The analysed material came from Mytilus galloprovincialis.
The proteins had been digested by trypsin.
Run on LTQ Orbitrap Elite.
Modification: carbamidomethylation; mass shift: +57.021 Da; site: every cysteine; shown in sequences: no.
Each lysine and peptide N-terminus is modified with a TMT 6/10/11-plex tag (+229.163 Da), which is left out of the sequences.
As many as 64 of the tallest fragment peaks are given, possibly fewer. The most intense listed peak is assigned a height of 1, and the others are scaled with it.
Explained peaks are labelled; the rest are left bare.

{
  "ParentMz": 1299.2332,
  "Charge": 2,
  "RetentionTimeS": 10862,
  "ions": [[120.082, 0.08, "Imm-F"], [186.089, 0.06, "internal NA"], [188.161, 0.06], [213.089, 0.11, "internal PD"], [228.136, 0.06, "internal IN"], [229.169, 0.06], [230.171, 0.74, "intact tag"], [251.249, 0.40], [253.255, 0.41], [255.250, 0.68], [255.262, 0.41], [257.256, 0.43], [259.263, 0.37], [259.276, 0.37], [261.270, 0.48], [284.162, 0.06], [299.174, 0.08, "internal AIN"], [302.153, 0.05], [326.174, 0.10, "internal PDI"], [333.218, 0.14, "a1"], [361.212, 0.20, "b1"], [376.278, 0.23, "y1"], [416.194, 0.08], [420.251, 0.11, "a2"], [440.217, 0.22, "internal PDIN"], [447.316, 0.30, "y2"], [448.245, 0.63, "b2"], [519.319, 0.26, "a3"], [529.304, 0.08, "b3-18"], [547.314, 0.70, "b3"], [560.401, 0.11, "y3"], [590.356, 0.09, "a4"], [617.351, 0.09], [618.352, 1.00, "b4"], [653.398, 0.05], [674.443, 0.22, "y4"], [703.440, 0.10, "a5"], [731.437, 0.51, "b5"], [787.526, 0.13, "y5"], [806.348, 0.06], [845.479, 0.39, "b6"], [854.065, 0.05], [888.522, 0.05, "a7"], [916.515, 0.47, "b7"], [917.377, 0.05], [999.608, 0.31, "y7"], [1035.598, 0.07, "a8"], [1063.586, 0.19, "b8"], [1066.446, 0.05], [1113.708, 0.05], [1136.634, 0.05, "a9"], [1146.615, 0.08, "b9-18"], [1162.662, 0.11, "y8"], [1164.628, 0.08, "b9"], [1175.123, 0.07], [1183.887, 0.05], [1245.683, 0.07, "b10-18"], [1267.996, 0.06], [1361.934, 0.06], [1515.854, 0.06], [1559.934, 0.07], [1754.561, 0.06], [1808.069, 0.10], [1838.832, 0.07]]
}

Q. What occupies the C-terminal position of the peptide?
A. Lysine, written K.

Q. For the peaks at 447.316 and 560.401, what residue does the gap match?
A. The gap equals 113.085 and corresponds to leucine or isoleucine (L/I), which has a residue mass of 113.084.

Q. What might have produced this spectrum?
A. MSVAINAFTVTAYPDINIAK
Confidence in the match: almost certain, 99%
Lower-ranked matches: n/a

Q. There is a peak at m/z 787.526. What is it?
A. The peak at m/z 787.526 belongs to y5, i.e. the last 5 residues (INIAK), charge 1+.

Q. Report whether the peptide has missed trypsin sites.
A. No, none.

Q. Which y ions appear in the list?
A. y1, y2, y3, y4, y5, y7 and y8.